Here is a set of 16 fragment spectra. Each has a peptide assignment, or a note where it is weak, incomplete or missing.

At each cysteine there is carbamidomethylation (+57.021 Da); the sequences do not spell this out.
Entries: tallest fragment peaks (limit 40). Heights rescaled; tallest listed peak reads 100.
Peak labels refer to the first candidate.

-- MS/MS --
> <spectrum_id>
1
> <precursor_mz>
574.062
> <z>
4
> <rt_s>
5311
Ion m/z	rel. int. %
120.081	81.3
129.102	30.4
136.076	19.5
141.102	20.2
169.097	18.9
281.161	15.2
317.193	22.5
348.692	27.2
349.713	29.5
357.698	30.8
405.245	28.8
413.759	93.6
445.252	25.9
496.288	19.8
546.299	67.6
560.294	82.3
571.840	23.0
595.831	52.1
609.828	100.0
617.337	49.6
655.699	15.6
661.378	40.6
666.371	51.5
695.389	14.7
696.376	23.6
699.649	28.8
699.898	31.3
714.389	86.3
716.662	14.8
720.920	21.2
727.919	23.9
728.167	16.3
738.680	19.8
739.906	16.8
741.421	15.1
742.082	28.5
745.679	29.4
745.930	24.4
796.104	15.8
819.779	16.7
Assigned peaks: 317.193: y3 +AAR | 445.252: y4 +Q | 546.299: y5 +T | 617.337: y6 +A | 714.389: y7 +P | 357.698: y7^2+ | 560.294: b9^2+ | 609.828: b10^2+ +V | 666.371: b11^2+ +L | 739.906: b12^2+ +F | 696.376: y7-H2O | 348.692: y7-H2O^2+ | 141.102: int PA-CO | 169.097: int PA | 120.081: imm F
Peptide candidates:
1) LGHNNWLRQVLFTPATQAAR: 0.90
Modifications: none; Measured neutral mass: 2292.219 Da

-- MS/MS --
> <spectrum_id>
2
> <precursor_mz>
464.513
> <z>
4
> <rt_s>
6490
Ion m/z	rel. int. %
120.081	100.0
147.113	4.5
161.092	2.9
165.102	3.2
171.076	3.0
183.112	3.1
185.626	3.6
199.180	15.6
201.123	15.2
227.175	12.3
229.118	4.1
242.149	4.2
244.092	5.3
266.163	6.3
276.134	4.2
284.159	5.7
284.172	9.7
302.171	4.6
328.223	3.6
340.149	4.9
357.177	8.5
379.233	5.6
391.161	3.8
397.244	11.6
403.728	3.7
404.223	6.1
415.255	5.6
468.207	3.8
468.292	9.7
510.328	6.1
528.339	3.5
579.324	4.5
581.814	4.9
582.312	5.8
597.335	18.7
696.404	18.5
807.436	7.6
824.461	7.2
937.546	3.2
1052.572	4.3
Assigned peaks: 147.113: y1 +K | 284.172: y2 +H | 468.292: y4 +AL | 597.335: y5 +E | 696.404: y6 +V | 824.461: y7 +Q | 937.546: y8 +L | 1052.572: y9 +D | 227.175: b2 +LL | 328.223: b3 +T | 415.255: b4 +S | 528.339: b5 +L | 266.163: y2-H2O | 579.324: y5-H2O | 807.436: y7-NH3 | 403.728: y7-H2O^2+ | 404.223: y7-NH3^2+ | 581.814: y10-H2O^2+ | 582.312: y10-NH3^2+ | 397.244: b4-H2O | 510.328: b5-H2O | 199.180: a2 | 183.112: int SL-H2O | 201.123: int SL | 229.118: int DL | 242.149: int LQ | 244.092: int QD | 276.134: int FQ | 284.159: int LTS-H2O | 302.171: int LTS | 357.177: int QDL | 391.161: int FQD | 120.081: imm F
Peptide candidates:
1) LLTSLFQDLQVEALHK: 0.99
Modifications: none; Measured neutral mass: 1854.023 Da

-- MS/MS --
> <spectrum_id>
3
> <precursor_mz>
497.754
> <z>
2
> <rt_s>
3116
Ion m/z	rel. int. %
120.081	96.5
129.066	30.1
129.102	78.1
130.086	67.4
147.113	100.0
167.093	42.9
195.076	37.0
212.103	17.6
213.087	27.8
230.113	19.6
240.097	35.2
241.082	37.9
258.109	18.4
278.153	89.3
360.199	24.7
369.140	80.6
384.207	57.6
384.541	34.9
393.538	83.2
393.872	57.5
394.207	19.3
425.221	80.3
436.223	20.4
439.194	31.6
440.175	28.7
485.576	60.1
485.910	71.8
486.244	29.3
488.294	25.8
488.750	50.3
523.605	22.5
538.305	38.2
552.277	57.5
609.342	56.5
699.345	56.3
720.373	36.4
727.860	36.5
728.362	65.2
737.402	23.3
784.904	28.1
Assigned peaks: 147.113: y1 +K | 278.153: y2 +M | 425.221: y3 +F | 538.305: y4 +L | 609.342: y5 +A | 737.402: y6 +Q | 258.109: b2 +QE | 129.102: y1-H2O | 130.086: y1-NH3 | 720.373: y6-NH3 | 240.097: b2-H2O | 241.082: b2-NH3 | 369.140: b3-NH3 | 439.194: b4-H2O | 440.175: b4-NH3 | 552.277: b5-H2O | 699.345: b6-H2O | 230.113: a2 | 488.750: prec-H2O^2+ | 120.081: imm F
Peptide candidates:
1) QEQALFMK: 0.99
Modifications: none; Measured neutral mass: 993.493 Da

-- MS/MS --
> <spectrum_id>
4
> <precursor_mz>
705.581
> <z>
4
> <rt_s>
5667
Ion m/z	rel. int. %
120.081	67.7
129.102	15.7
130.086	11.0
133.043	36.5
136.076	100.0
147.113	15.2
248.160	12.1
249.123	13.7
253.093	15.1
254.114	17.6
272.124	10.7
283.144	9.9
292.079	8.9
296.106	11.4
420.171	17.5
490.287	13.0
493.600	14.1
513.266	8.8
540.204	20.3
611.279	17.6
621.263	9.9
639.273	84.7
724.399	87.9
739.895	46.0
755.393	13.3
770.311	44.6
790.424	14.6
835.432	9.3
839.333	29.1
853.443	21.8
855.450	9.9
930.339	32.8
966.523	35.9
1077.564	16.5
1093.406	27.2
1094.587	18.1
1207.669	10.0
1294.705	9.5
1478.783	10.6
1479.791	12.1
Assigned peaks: 147.113: y1 +K | 248.160: y2 +T | 490.287: y4 +EL | 724.399: y6 +PH | 853.443: y7 +E | 966.523: y8 +L | 1094.587: y9 +Q | 1207.669: y10 +I | 1294.705: y11 +S | 1478.783: y13 +PS | 739.895: y13^2+ | 493.600: y13^3+ | 790.424: y14^2+ +T | 253.093: b2 +HD | 540.204: b5 +ETG | 639.273: b6 +V | 770.311: b7 +M | 930.339: b8 +C | 1093.406: b9 +Y | 129.102: y1-H2O | 130.086: y1-NH3 | 835.432: y7-H2O | 1077.564: y9-NH3 | 621.263: b6-H2O | 611.279: a6 | 249.123: int FT | 254.114: int PSS-H2O | 272.124: int PSS | 292.079: int MC | 513.266: int PSSIQ | 120.081: imm F | 133.043: imm C(cam) | 136.076: imm Y | 1479.791: y13 13C
Peptide candidates:
1) HDETGVMCYFTPSSIQLEPHELTK: 0.99
Modifications: only the fixed ones; Measured neutral mass: 2818.295 Da

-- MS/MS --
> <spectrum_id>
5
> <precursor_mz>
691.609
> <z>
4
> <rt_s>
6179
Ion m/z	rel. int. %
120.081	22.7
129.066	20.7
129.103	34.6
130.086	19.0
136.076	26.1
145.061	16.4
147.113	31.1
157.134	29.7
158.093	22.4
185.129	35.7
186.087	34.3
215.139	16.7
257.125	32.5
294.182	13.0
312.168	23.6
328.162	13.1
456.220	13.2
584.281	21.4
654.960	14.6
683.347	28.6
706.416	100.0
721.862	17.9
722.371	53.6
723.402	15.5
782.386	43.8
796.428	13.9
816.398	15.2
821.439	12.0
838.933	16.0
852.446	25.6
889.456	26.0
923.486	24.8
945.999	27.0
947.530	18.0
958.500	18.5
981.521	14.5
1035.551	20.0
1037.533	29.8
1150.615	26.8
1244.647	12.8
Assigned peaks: 147.113: y1 +K | 723.402: y6 | 852.446: y7 +E | 923.486: y8 +A | 1037.533: y9 +N | 1150.615: y10 +I | 186.087: b2 +NA | 257.125: b3 +A | 328.162: b4 +A | 456.220: b5 +Q | 584.281: b6 +Q | 683.347: b7 +V | 796.428: b8 +L | 129.103: y1-H2O | 130.086: y1-NH3 | 158.093: a2 | 120.081: imm F | 136.076: imm Y
Peptide candidates:
1) NAAAQQVLLENNFTVINAEQTAYLK: 0.90
Modifications: none; Measured neutral mass: 2762.407 Da

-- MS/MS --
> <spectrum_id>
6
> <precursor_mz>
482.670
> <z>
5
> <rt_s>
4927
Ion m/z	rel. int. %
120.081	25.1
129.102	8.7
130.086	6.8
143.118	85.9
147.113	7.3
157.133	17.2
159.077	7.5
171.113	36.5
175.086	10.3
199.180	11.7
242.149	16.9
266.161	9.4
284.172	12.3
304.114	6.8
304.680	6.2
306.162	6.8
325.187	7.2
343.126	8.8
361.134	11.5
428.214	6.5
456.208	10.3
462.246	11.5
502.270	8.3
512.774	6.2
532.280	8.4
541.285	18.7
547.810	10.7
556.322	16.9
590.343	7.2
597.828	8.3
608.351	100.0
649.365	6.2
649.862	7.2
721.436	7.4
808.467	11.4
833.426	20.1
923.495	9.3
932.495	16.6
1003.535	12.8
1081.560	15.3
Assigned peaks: 147.113: y1 +K | 284.172: y2 +H | 608.351: y5 +PNL | 304.680: y5^2+ | 721.436: y6 +I | 808.467: y7 +S | 923.495: y8 +D | 462.246: y8^2+ | 512.774: y9^2+ +T | 1081.560: y10 +G | 541.285: y10^2+ | 597.828: y11^2+ +I | 171.113: b2 +GL | 242.149: b3 +A | 1003.535: b10 | 502.270: b10^2+ | 129.102: y1-H2O | 130.086: y1-NH3 | 266.161: y2-H2O | 532.280: y10-H2O^2+ | 143.118: a2 | 159.077: int GT | 304.114: int TDS | 325.187: int IPN | 361.134: int GTDS
Peptide candidates:
1) GLAIQHPGTQVLIGTDSIPNLHK: 0.99
Modifications: none; Measured neutral mass: 2408.314 Da

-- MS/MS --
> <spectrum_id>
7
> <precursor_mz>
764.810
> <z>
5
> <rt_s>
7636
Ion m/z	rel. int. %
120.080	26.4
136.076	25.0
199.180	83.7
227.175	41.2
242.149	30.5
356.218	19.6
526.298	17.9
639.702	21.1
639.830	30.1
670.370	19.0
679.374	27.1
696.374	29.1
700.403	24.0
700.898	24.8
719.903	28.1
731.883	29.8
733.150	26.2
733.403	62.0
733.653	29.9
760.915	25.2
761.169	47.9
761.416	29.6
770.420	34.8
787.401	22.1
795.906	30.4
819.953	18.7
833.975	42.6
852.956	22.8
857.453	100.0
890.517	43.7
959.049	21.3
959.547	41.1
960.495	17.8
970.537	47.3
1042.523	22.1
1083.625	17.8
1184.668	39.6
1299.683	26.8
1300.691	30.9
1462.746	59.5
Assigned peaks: 526.298: y4 | 770.420: y6 +LM | 857.453: y7 +S | 970.537: y8 +I | 1083.625: y9 +L | 1184.668: y10 +T | 1299.683: y11 +D | 1462.746: y12 +Y | 731.883: y12^2+ | 795.906: y13^2+ +Q | 227.175: b2 +LL | 356.218: b3 +E | 679.374: b12^2+ | 787.401: y13-NH3^2+ | 670.370: b12-H2O^2+ | 719.903: b13-H2O^2+ | 819.953: b15-H2O^2+ | 199.180: a2 | 242.149: int LQ | 120.080: imm F | 136.076: imm Y | 1300.691: y11 13C
Peptide candidates:
1) LLEEQGIFLRASVVTASSGSALQYDTLISLMEHLK: 0.90
Modifications: none; Measured neutral mass: 3819.014 Da

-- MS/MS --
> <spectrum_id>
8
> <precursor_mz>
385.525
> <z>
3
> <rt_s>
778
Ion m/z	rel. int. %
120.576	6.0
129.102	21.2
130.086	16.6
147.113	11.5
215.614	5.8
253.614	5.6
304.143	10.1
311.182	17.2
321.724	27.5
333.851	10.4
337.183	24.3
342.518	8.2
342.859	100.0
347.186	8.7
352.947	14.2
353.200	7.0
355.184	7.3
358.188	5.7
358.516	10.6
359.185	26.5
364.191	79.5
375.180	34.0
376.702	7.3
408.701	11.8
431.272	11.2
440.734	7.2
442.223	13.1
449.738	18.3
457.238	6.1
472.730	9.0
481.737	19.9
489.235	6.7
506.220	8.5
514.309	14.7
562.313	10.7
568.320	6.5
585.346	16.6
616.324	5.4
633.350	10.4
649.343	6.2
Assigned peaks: 147.113: y1 +K | 431.272: y3 +RQ | 649.343: y5 +AM[Oxidation] | 304.143: b2 +RM[Oxidation] | 375.180: b3 +A | 506.220: b4 +M | 253.614: b4^2+ | 129.102: y1-H2O | 130.086: y1-NH3 | 514.309: y4-CH4SO | 585.346: y5-CH4SO | 311.182: b3-CH4SO | 442.223: b4-CH4SO | 347.186: a3 | 364.191: prec-CH4SO^3+
Peptide candidates:
1) RM[Oxidation]AMAM[Oxidation]RQK: 0.50
2) RM[Oxidation]AM[Oxidation]AMRQK: 0.40
3) RMAM[Oxidation]AM[Oxidation]RQK: 0.10
The peaks do not settle the modification site.
Measured neutral mass: 1153.553 Da

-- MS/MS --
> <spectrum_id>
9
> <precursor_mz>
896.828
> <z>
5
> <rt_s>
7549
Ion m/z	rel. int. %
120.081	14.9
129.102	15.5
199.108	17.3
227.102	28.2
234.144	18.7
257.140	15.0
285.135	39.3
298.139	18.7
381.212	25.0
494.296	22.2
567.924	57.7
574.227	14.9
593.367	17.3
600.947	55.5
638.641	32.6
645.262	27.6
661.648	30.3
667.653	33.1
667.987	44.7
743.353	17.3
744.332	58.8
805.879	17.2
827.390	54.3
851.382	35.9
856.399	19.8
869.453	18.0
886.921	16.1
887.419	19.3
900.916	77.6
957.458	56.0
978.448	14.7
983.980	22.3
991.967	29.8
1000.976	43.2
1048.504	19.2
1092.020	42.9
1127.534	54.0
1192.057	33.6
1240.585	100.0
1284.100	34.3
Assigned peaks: 234.144: y2 +SK | 381.212: y3 +F | 494.296: y4 +L | 593.367: y5 +V | 1240.585: y11 | 983.980: y17^2+ | 1048.504: y18^2+ +E | 1092.020: y19^2+ +S | 1127.534: y20^2+ +A | 1192.057: y21^2+ +E | 827.390: y22^3+ +P | 1284.100: y23^2+ +S | 856.399: y23^3+ | 285.135: b2 +HF | 574.227: b5 +SSD | 645.262: b6 +A | 744.332: b7 +V | 978.448: b9 +PH | 851.382: b14^2+ | 567.924: b14^3+ | 900.916: b15^2+ +V | 600.947: b15^3+ | 957.458: b16^2+ +L | 638.641: b16^3+ | 1000.976: b17^2+ +S | 667.653: b17^3+ | 129.102: y1-H2O | 991.967: b17-H2O^2+ | 257.140: a2 | 199.108: int PE-CO | 227.102: int PE | 298.139: int PEA | 120.081: imm F | 667.987: b17^3+ 13C
Peptide candidates:
1) HFSSDAVPHPRFYCVLSPEASEDDLNRLDSVACDVLFSK: 0.99
Modifications: only the fixed ones; Measured neutral mass: 4479.104 Da

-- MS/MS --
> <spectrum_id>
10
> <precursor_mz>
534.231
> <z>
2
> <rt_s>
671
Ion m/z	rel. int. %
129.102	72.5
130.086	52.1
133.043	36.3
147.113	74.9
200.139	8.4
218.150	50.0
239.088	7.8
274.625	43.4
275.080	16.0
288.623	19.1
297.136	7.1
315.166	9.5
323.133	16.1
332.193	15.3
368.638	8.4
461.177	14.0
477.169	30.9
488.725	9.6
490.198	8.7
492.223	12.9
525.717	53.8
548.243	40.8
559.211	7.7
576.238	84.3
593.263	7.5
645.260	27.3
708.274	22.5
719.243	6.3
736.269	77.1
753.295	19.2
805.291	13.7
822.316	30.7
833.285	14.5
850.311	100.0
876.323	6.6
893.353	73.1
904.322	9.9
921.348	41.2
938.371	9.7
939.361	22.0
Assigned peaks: 147.113: y1 +K | 218.150: y2 +A | 332.193: y3 +N | 492.223: y4 +C | 477.169: b3 +RCC | 576.238: b4 +V | 288.623: b4^2+ | 736.269: b5 +C | 368.638: b5^2+ | 850.311: b6 +N | 921.348: b7 +A | 461.177: b7^2+ | 129.102: y1-H2O | 130.086: y1-NH3 | 200.139: y2-H2O | 315.166: y3-NH3 | 559.211: b4-NH3 | 719.243: b5-NH3 | 833.285: b6-NH3 | 904.322: b7-NH3 | 548.243: a4 | 708.274: a5 | 822.316: a6 | 893.353: a7 | 525.717: prec-NH3^2+ | 275.080: int CN | 133.043: imm C(cam)
Peptide candidates:
1) RCCVCNAK: 0.99
Modifications: only the fixed ones; Measured neutral mass: 1066.447 Da

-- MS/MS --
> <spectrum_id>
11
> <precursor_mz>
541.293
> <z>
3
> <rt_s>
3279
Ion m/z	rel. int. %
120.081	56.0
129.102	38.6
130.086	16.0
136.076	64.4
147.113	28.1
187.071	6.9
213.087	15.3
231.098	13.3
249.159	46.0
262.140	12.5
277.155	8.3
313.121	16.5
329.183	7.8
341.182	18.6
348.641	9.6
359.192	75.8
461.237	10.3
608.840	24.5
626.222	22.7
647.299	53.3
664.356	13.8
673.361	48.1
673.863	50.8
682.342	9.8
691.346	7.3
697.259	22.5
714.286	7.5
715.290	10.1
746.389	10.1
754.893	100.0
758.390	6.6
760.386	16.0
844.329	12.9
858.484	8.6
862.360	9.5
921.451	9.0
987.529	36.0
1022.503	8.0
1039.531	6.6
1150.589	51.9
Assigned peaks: 147.113: y1 +K | 262.140: y2 +D | 359.192: y3 +P | 608.840: y10^2+ | 673.361: y11^2+ +E | 754.893: y12^2+ +Y | 277.155: b2 +IY | 129.102: y1-H2O | 130.086: y1-NH3 | 341.182: y3-H2O | 664.356: y11-H2O^2+ | 249.159: a2 | 213.087: int PD | 231.098: int ET | 136.076: imm Y | 673.863: y11^2+ 13C
Peptide candidates:
1) IYELRVMETKPDK: 0.99
Modifications: none; Measured neutral mass: 1620.857 Da

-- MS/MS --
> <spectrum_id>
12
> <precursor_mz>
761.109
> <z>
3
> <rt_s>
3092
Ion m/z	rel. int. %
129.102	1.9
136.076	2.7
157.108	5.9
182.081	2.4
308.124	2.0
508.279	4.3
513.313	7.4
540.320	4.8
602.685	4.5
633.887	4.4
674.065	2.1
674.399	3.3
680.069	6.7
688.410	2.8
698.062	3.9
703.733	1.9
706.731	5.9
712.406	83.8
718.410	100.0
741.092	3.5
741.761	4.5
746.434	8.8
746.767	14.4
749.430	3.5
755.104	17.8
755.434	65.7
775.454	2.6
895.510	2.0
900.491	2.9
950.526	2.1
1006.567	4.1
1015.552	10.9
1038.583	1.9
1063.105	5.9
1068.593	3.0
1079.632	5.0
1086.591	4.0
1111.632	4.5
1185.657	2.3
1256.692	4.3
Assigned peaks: 1015.552: y10 | 508.279: y10^2+ | 1086.591: y11 +A | 1185.657: y12 +V | 1256.692: y13 +A | 900.491: y18^2+ | 1006.567: y20^2+ +LV | 1063.105: y21^2+ +L | 513.313: b9^2+ | 633.887: b12^2+ +AVA | 129.102: y1-H2O | 1079.632: b10-NH3 | 540.320: b10-NH3^2+ | 755.104: prec-H2O^3+ | 755.434: prec-NH3^3+
Peptide candidates:
1) RLLVTSQARAVAPGGATRLTDK: 0.90
Modifications: none; Measured neutral mass: 2280.305 Da

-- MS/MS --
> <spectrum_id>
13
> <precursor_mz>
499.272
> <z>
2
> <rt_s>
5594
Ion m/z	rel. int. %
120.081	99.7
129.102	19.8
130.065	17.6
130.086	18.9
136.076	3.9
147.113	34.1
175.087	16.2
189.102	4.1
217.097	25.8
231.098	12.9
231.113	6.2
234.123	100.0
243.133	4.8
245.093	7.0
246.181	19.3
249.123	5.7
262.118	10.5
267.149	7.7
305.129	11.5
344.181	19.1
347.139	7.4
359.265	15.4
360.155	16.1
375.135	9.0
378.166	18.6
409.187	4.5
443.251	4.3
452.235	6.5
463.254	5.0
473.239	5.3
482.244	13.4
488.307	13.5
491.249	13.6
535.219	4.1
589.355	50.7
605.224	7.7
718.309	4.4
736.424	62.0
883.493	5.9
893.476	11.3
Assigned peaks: 147.113: y1 +K | 246.181: y2 +V | 359.265: y3 +L | 488.307: y4 +E | 589.355: y5 +T | 736.424: y6 +F | 883.493: y7 +F | 262.118: b2 +NF | 409.187: b3 +F | 129.102: y1-H2O | 130.086: y1-NH3 | 245.093: b2-NH3 | 234.123: a2 | 231.098: int TE | 231.113: int FT-H2O | 243.133: int EL | 249.123: int FT | 344.181: int TEL | 360.155: int FTE-H2O | 378.166: int FTE | 443.251: int TELV | 491.249: int FTEL | 120.081: imm F
Peptide candidates:
1) NFFTELVK: 0.99
Modifications: none; Measured neutral mass: 996.529 Da

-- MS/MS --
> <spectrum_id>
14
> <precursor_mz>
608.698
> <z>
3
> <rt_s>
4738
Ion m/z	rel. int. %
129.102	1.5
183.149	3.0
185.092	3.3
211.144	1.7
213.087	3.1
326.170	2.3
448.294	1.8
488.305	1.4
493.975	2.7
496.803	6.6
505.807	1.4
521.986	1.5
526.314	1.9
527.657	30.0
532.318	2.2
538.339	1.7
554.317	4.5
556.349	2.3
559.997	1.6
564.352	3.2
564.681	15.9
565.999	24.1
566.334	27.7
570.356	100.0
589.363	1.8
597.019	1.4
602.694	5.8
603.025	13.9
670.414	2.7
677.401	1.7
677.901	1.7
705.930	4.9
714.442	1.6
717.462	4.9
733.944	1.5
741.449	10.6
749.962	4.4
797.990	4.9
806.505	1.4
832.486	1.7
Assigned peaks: 717.462: y6 | 832.486: y7 +D | 714.442: y12^2+ | 749.962: y13^2+ +A | 806.505: y14^2+ +L | 570.356: y15^3+ +P | 213.087: b2 +DP | 326.170: b3 +L | 496.803: b9^2+ | 554.317: b10^2+ +D | 129.102: y1-H2O | 670.414: y11-NH3^2+ | 705.930: y12-NH3^2+ | 741.449: y13-NH3^2+ | 797.990: y14-NH3^2+ | 185.092: a2 | 602.694: prec-H2O^3+ | 603.025: prec-NH3^3+
Peptide candidates:
1) DPLAALRVRDILSRTK: 0.90
Modifications: none; Measured neutral mass: 1823.072 Da

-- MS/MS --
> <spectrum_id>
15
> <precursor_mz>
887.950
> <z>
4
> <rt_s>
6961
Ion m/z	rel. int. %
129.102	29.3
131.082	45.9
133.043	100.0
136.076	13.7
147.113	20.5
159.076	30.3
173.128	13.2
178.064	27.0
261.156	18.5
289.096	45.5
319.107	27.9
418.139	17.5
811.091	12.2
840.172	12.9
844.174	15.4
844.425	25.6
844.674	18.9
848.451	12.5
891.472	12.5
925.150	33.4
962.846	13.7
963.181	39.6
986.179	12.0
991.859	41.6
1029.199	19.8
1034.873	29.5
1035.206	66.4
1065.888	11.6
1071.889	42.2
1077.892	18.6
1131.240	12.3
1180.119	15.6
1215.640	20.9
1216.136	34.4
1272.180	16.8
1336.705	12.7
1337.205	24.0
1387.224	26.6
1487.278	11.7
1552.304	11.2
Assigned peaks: 147.113: y1 +K | 261.156: y2 +N | 131.082: y2^2+ | 1180.119: y18^2+ | 1215.640: y19^2+ +A | 1272.180: y20^2+ +L | 848.451: y20^3+ | 1336.705: y21^2+ +E | 891.472: y21^3+ | 1387.224: y22^2+ +T | 925.150: y22^3+ | 962.846: y23^3+ +L | 1487.278: y24^2+ +S | 991.859: y24^3+ | 1034.873: y25^3+ +E | 159.076: b2 +SA | 319.107: b3 +C | 129.102: y1-H2O | 418.139: int CQE | 133.043: imm C(cam) | 136.076: imm Y | 963.181: y23^3+ 13C | 1035.206: y25^3+ 13C | 1216.136: y19^2+ 13C | 1337.205: y21^2+ 13C
Peptide candidates:
1) SACQESLTELAFQNETLRRFIFQQINYNK: 0.90
Modifications: only the fixed ones; Measured neutral mass: 3547.771 Da

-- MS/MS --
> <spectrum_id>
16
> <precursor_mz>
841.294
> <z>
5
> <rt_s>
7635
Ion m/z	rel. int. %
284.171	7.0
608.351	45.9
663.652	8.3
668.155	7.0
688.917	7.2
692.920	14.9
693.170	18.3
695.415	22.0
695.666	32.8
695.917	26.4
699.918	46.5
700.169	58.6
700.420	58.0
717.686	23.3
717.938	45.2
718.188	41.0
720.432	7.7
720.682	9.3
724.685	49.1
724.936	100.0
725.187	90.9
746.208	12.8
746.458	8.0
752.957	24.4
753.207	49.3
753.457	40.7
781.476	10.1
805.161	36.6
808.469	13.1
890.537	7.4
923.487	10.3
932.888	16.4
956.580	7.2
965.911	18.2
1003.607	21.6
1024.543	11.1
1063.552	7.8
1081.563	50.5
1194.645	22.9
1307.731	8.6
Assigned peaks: 284.171: y2 +HK | 608.351: y5 +PNL | 808.469: y7 +SI | 923.487: y8 +D | 1024.543: y9 +T | 1081.563: y10 +G | 1194.645: y11 +I | 1307.731: y12 +L | 805.161: b21^3+ | 932.888: b25^3+ | 965.911: b26^3+ +V | 1003.607: b27^3+ +L | 1063.552: y10-H2O
Peptide candidates:
1) FLSRPALPFILRLLRGLAIQHPGTQVLIGTDSIPNLHK: 0.90
Modifications: none; Measured neutral mass: 4201.434 Da

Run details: Digestion enzyme: trypsin. Instrument used: Orbitrap Exploris 480. Fragmentation used: HCD.